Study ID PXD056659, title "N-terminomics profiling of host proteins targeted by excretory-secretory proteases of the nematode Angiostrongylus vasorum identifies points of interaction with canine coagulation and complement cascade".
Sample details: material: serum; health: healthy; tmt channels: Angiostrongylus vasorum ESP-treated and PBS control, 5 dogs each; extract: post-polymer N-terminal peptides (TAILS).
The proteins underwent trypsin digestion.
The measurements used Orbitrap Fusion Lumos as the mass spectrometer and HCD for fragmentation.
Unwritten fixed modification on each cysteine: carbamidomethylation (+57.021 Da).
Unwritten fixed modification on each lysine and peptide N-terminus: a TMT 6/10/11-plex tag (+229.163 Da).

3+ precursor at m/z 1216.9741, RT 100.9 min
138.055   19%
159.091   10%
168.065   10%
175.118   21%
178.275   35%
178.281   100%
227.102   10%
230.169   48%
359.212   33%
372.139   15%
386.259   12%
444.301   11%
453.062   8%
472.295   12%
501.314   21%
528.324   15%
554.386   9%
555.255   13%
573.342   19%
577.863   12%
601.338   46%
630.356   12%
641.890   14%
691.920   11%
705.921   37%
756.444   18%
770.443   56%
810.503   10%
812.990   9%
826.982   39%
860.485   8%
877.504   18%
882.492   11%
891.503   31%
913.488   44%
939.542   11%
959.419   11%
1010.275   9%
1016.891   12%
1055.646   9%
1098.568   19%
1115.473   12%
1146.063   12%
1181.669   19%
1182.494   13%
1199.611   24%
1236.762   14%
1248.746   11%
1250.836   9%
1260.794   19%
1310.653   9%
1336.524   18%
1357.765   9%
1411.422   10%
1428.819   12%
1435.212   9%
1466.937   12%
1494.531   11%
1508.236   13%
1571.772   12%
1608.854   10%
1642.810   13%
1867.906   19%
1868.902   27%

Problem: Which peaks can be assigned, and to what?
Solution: y1 at 175.118, y5 at 501.314, y6 at 630.356, y8 at 913.488, y10 at 1098.568, y11 at 1199.611, y17 at 1867.906, b1 at 359.212, b2 at 472.295, b3 at 601.338, b5 at 1055.646, b5²⁺ at 528.324, b6²⁺ at 577.863, b7²⁺ at 641.890, b8²⁺ at 705.921, b9²⁺ at 770.443, b10²⁺ at 826.982, b11²⁺ at 891.503, y12-NH3 at 1310.653, b11-H2O²⁺ at 882.492, a2 at 444.301, a3 at 573.342, internal EP at 227.102, internal PKV at 554.386, internal PWEAA at 555.255, internal PKVQQ at 810.503, internal PKVQQE at 939.542, W immonium at 159.091, intact tag at 230.169, y17 13C at 1868.902

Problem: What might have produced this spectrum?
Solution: ELEPKVQQELEPEAGWQTGQPWEAALAR (0.99)

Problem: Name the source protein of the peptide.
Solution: Apolipoprotein E (APOE, P18649, Canis lupus), residues 29 to 56; it is shared, with other genes numbering 1.

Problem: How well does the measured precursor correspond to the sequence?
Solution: Theoretical m/z 1216.9736; mass error +0.4 ppm.